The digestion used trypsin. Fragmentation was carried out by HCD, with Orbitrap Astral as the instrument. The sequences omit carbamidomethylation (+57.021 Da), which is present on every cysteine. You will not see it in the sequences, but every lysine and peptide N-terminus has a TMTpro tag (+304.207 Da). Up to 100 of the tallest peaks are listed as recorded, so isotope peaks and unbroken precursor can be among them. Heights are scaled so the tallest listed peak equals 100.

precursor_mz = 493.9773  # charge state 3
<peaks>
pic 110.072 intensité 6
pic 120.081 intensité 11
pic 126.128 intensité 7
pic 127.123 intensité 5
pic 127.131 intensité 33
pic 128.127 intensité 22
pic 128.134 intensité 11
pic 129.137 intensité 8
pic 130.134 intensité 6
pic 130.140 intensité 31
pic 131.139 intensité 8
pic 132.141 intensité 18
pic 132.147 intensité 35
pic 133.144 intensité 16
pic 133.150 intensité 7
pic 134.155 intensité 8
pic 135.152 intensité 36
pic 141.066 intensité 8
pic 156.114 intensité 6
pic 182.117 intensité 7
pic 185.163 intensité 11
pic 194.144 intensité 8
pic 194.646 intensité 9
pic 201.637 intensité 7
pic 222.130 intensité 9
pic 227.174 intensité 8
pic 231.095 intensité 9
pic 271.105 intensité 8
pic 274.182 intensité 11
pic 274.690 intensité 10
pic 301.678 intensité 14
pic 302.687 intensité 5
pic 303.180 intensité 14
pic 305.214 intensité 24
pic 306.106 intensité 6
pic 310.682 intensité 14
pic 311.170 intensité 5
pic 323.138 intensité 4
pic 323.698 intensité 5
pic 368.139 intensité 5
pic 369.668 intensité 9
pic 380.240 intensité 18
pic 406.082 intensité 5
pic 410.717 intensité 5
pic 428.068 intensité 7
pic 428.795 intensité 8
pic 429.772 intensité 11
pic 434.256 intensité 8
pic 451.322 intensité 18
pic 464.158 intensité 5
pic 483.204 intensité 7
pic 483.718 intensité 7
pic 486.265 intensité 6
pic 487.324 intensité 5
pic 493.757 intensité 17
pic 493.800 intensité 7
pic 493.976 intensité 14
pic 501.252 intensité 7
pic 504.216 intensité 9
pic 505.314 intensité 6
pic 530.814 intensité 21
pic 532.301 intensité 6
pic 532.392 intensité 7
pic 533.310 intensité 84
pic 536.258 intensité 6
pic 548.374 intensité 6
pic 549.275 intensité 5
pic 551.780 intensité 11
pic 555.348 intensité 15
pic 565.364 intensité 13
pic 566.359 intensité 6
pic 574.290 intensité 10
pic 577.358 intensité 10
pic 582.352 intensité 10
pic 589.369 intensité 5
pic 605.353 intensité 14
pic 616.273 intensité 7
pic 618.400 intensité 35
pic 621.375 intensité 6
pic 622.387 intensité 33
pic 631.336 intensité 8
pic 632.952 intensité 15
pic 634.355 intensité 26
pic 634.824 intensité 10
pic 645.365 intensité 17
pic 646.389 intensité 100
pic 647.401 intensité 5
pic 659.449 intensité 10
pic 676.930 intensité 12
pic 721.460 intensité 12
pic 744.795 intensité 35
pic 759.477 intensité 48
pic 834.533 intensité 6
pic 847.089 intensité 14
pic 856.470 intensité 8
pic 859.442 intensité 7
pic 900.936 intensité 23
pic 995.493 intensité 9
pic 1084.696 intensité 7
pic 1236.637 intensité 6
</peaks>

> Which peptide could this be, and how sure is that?
PMILVGNK (confidence 0.99)

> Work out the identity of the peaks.
  451.32 y1
  565.36 y2
  622.39 y3
  721.46 y4
  834.53 y5
  533.31 b2
  646.39 b3
  759.48 b4
  605.35 y3-NH3
  303.18 y3-NH3(2+)
  505.31 a2
  618.40 a3
  305.21 tag ion
  126.13 reporter
  127.12 reporter
  127.13 reporter
  128.13 reporter
  128.13 reporter
  129.14 reporter
  130.13 reporter
  130.14 reporter
  131.14 reporter
  132.14 reporter
  132.15 reporter
  133.14 reporter
  133.15 reporter
  134.16 reporter
  135.15 reporter